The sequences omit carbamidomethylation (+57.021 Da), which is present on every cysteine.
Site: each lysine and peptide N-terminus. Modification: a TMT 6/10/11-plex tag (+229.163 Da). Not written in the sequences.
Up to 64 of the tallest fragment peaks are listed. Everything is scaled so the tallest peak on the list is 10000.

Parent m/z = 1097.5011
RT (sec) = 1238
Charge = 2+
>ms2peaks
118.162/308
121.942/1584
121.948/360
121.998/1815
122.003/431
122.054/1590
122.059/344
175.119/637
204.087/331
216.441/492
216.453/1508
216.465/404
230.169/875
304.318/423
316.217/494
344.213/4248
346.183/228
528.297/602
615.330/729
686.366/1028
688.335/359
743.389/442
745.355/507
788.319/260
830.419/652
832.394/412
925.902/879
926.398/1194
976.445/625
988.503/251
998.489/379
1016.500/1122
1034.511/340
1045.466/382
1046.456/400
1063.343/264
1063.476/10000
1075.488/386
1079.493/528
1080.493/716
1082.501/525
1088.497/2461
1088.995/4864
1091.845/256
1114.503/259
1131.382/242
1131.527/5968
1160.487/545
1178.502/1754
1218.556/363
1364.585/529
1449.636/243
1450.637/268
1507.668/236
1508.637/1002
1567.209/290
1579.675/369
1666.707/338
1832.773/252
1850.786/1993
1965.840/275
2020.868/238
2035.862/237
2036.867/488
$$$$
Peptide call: NPSSAGSWN(+0.98)SGSSGPGSTGNR (confidence 99%)
Modifications: deamidation on N9
Formula: C85[13C]4H137N28[15N]O36
Calculated monoisotopic mass: 2192.9886 Da
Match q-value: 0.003
From protein: Fibrinogen alpha chain (FGA, P02671)
Annotation: 1063.476 -> y12 | 1131.527 -> b9 | 1088.995 -> precursor-NH3++ | 344.213 -> b1 | 1088.497 -> precursor-H2O++ | 1850.786 -> y20 | 1178.502 -> y13 | 926.398 -> y20++ isotope | 1016.500 -> b8 | 686.366 -> b5 | 1508.637 -> y16 | 925.902 -> y20++ | 230.169 -> cleaved tag | 615.330 -> b4 | 830.419 -> b7 | 175.119 -> y1 | 976.445 -> y11 | 528.297 -> b3 | 1160.487 -> y13-H2O | 1364.585 -> y14 | 745.355 -> y8 | 316.217 -> a1 | 743.389 -> b6 | 832.394 -> y9 | 1046.456 -> y12-NH3 | 1045.466 -> y12-H2O | 998.489 -> b8-H2O | 1579.675 -> y17 | 1218.556 -> b10 | 688.335 -> y7 | 1666.707 -> y18 | 1450.637 -> b13 isotope | 1114.503 -> b9-NH3 | 1832.773 -> y20-H2O | 988.503 -> a8 | 1449.636 -> b13 | 346.183 -> y3

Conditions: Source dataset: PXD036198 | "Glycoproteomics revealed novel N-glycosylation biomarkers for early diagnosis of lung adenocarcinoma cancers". The specimen is from Homo sapiens. Sample conditions: material: blood plasma; extract: HILIC-enriched N-glycopeptides, deglycosylated with PNGase F; mixed groups: stage I lung adenocarcinoma and healthy controls. The protein sample was treated with trypsin for digestion. How were the spectra acquired? On Q Exactive HF, using HCD.